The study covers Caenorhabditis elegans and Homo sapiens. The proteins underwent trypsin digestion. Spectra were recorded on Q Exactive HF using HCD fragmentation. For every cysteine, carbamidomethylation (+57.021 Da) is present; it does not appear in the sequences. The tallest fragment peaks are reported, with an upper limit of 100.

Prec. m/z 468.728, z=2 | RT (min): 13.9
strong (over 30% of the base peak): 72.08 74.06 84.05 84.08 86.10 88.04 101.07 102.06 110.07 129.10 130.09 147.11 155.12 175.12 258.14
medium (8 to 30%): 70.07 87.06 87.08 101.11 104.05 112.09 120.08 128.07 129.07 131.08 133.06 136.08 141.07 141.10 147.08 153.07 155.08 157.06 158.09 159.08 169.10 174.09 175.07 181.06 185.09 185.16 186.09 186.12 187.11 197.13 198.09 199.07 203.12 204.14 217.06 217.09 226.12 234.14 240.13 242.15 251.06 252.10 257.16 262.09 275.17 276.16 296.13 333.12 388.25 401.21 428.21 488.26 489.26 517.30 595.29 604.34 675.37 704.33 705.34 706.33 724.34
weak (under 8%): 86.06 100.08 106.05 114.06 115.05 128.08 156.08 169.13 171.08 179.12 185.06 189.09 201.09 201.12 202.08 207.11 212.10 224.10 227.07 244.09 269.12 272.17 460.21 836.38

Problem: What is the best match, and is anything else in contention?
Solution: M(ox)NASEIQK
Estimated probability: 0.99

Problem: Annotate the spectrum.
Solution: 84.05 -> imm E-H2O, 84.08 -> imm K-NH3, 86.10 -> imm L/I, 87.06 -> imm N, 101.07 -> imm Q, 101.11 -> imm K, 102.06 -> imm E, 104.05 -> imm M, 129.10 -> y1-H2O, 130.09 -> y1-NH3, 147.11 -> y1, 198.09 -> b2-CH4SO, 257.16 -> y2-H2O, 258.14 -> y2-NH3, 262.09 -> b2, 269.12 -> b3-CH4SO, 275.17 -> y2, 333.12 -> b3, 388.25 -> y3, 460.21 -> precursor-NH3 2+, 517.30 -> y4, 604.34 -> y5, 675.37 -> y6